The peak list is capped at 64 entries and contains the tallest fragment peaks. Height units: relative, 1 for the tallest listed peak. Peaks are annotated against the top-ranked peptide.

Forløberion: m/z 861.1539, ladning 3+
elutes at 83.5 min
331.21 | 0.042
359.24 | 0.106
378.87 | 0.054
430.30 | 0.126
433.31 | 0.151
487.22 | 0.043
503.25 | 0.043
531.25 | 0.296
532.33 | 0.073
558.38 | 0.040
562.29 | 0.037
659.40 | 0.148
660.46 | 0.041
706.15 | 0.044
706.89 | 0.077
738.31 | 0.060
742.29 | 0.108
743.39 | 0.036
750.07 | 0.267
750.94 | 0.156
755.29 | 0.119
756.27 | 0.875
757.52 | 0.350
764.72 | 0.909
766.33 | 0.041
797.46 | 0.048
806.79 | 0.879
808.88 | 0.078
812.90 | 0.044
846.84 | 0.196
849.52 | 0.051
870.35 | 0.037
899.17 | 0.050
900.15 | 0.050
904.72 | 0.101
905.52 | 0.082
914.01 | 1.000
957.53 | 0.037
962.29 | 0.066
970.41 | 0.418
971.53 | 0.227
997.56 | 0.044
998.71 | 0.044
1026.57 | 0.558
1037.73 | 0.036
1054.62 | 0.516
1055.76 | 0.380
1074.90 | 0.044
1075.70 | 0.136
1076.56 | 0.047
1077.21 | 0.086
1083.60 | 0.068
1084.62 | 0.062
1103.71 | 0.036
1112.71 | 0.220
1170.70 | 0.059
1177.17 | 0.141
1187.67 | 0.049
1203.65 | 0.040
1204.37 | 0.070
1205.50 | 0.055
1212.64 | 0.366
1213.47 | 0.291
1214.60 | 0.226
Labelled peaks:
a(1) 331.21
b(1) 359.24
y(5)^2 378.87
b(2) 430.30
y(2) 433.31
a(3) 503.25
b(3) 531.25
b(3) 13C 532.33
y(3) 562.29
y(4) 659.40
y(4) 13C 660.46
b(5) 742.29
b(5) 13C 743.39
y(10)^2 750.07
y(5) 756.27
b(10)^2 764.72
y(11)^2 806.79
b(11)^2 812.90
y(6) 870.35
b(13)-18^2 904.72
y(7) 957.53
b(14)^2 962.29
b(7) 970.41
b(7) 13C 971.53
y(15)^2 1026.57
y(8) 1054.62
y(8) 13C 1055.76
b(8) 1083.60
b(9) 1170.70
Interpretation: [+229.1629]-EATPNIDISK[+229.1629]PSNPPEGK[+229.1629]
Estimated probability: 99%
Next best: n/a
Modified residues: a TMT 6/10/11-plex tag on the N-terminus, a TMT 6/10/11-plex tag on K10 and a TMT 6/10/11-plex tag on K18
Backbone bonds with an ion: 14 of 17
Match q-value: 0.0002
Protein: Ras-related protein Rab (PAPYR_3083, A0ABQ8UNR5)
Organism: Paratrimastix pyriformis

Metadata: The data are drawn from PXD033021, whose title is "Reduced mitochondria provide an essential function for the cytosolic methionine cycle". Organism of origin: Paratrimastix pyriformis. The sample: material: cells; tmt channels: differential centrifugation subcellular fractions (LOPIT). Proteolysis: trypsin. The measurements used Orbitrap Fusion as the mass spectrometer and CID for fragmentation. MS2 resolution: low (0.5 m/z tolerance).